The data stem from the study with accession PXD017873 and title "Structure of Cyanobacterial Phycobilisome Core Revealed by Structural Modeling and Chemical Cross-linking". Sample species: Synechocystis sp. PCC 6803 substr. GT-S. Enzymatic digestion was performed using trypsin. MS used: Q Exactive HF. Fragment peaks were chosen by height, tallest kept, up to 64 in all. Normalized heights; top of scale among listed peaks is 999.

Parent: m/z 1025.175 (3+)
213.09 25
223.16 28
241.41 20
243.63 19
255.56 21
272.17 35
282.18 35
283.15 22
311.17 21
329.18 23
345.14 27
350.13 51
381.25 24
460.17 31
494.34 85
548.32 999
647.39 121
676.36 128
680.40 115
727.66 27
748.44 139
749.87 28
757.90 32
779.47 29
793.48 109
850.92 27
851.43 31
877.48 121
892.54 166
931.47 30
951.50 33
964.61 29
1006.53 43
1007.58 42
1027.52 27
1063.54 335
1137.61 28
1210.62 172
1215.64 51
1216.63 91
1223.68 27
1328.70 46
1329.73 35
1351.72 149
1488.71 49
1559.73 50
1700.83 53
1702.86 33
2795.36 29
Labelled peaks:
| m/z | ion |
|---|---|
| 548.32 | y4 |
| 647.39 | y5 +V |
| 748.44 | y6 +T |
| 877.48 | y7 +E |
| 1006.53 | y8 +E |
| 1063.54 | y9 +G |
| 1210.62 | y10 +F |
| 1488.71 | y12 +DY |
| 1559.73 | y13 +A |
| 282.18 | b3 +LPA |
| 494.34 | b5 +LV |
| 680.40 | b7 +DA |
| 793.48 | b8 +L |
| 892.54 | b9 +V |
| 1007.58 | b10 +D |
| 1351.72 | b13 +SQE |
| 1700.83 | b16 +YAD |
| 345.14 | int. SQE |
| 350.13 | int. YAD |
| 381.25 | int. PALV |
| 460.17 | int. DSQE |
Top hit: LPALVDALVDSQEYADYFGEETVPYLR - near certain, 98%
Modified residues: none | Chemical formula: C141H209N31O46 | Calculated monoisotopic mass: 3072.4968 Da | Share of listed intensity explained: 75% | Backbone bonds with an ion: 17 of 26 | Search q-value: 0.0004 | Protein match: Phycobiliprotein ApcE (apcE, Q55544) | Protein's organism: Synechocystis sp. | Residues whose order the peaks leave open: L1-A3, L4-V5, D6-A7, S11-E13, P24-R27